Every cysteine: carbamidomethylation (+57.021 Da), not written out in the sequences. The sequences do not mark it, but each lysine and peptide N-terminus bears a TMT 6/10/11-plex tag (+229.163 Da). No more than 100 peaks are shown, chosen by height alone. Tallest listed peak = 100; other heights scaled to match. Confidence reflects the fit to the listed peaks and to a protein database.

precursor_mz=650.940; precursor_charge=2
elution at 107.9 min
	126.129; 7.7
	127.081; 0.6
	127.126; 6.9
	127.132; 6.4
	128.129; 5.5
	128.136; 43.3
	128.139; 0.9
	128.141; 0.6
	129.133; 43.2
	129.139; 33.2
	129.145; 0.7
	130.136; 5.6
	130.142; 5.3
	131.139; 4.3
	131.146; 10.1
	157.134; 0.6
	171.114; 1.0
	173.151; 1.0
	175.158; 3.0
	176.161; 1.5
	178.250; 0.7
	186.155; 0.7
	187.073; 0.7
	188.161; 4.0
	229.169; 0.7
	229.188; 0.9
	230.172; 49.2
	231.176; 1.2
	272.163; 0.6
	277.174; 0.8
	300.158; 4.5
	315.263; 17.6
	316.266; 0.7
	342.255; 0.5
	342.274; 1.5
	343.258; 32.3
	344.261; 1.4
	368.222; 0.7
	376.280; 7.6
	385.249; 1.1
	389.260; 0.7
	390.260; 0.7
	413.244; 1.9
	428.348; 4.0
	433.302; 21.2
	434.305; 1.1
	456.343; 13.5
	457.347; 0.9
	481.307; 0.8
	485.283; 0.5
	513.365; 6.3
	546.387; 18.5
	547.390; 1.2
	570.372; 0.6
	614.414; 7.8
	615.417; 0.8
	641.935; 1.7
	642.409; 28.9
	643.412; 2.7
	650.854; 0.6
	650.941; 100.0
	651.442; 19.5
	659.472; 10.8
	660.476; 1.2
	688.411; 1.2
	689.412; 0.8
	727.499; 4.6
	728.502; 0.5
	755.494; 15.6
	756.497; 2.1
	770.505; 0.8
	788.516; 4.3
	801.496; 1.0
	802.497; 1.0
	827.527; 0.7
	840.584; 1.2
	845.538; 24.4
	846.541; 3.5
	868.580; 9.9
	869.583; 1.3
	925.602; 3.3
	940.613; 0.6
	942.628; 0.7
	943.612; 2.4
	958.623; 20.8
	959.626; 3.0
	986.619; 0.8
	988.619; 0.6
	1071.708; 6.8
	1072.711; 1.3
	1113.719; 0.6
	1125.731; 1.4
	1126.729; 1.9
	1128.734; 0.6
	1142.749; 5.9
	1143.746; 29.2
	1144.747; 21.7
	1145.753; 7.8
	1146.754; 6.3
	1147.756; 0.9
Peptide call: LIGEILGK (firm)
Theoretical neutral mass: 1299.8532 Da
Intensity explained: 84%
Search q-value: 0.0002
From protein: Periplasmic binding protein (Dhaf_0343, B8G1N7)
Protein positions: 174-181
Organism: Desulfitobacterium hafniense
Neutral mass: 1299.865 Da
Fragment annotation: precursor 2+ = 650.94; tag ion = 230.17; tag reporter = 128.14; tag reporter = 129.13; tag reporter = 129.14; b1 = 343.26; b4 = 642.41; y6 = 845.54; y2 = 433.30; y7 = 958.62; precursor 2+ 13C = 651.44; y3 = 546.39; a1 = 315.26; b5 = 755.49; b2 = 456.34; y4 = 659.47; tag reporter = 131.15; b6 = 868.58; a4 = 614.41; tag reporter = 126.13; y1 = 376.28; tag reporter = 127.13; tag reporter = 127.13; b3 = 513.37; tag reporter = 130.14; tag reporter = 128.13; tag reporter = 130.14; a5 = 727.50; internal IGE = 300.16; y5 = 788.52; tag reporter = 131.14; a2 = 428.35; y6 13C = 846.54; b7 = 925.60; y7 13C = 959.63; b4 13C = 643.41; b5 13C = 756.50; internal IGEI = 413.24; precursor-H2O 2+ = 641.94; b1 13C = 344.26; b6 13C = 869.58; y3 13C = 547.39; a6 = 840.58; y4 13C = 660.48; tag ion 13C = 231.18; y2 13C = 434.31; internal IG = 171.11; tag reporter = 128.14; b2 13C = 457.35; y5-H2O = 770.51; a4 13C = 615.42; internal GE = 187.07; a1 13C = 316.27; y6-H2O = 827.53; tag reporter = 129.15; y7-H2O = 940.61; tag reporter = 128.14; a5 13C = 728.50

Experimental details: The biological source of the sample is Desulfitobacterium hafniense DCB-2. Recorded for this sample: strain: DCB-2; material: cells; extract: OFF-Gel peptide fraction; fraction: 07. Digestion protease: trypsin. Data were collected with HCD fragmentation on Orbitrap Fusion Lumos.